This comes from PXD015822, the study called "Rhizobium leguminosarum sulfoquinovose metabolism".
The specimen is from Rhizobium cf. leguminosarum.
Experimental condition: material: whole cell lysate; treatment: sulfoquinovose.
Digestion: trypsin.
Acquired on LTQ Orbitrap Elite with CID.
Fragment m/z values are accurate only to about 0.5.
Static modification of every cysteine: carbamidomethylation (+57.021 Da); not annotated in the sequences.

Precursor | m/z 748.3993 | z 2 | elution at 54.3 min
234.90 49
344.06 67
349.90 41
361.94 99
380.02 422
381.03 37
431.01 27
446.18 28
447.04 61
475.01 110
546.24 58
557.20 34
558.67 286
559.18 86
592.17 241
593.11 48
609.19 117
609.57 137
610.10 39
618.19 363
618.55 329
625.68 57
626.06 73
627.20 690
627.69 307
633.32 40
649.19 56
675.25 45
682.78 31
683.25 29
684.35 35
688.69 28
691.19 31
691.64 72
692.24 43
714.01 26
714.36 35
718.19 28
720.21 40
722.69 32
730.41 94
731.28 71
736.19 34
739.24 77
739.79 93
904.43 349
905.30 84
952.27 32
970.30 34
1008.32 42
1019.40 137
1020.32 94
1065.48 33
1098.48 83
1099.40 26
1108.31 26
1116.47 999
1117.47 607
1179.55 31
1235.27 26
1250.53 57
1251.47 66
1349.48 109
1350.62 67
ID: IEHPN[+0.9840]GVGFLNAVK
Assignment confidence: very high, 99%
Elemental formula: C68H106N18O20
Calculated mass: 1494.7831 Da
Precursor error: +0.6 ppm
Explained intensity: 63%
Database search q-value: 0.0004
Observed mass: 1494.784 Da
Order not fixed by the main ion series: I1-E2, V7-G8
Peak assignments:
mz,ion
431.01,y4
691.19,y6
904.43,y9
1019.40,y10
1116.47,y11
558.67,y11++
627.20,y12++
380.02,b3
592.17,b5
649.19,b6
952.27,b9
1065.48,b10
1179.55,b11
1250.53,b12
1349.48,b13
1098.48,y11-H2O
361.94,b3-H2O
720.21,a7
730.41,y7-H2O or b7-H2O
739.24,prec-H2O++
381.03,b3 iso1
593.11,b5 iso1
905.30,y9 iso1
1020.32,y10 iso1
1117.47,y11 iso1
1350.62,b13 iso1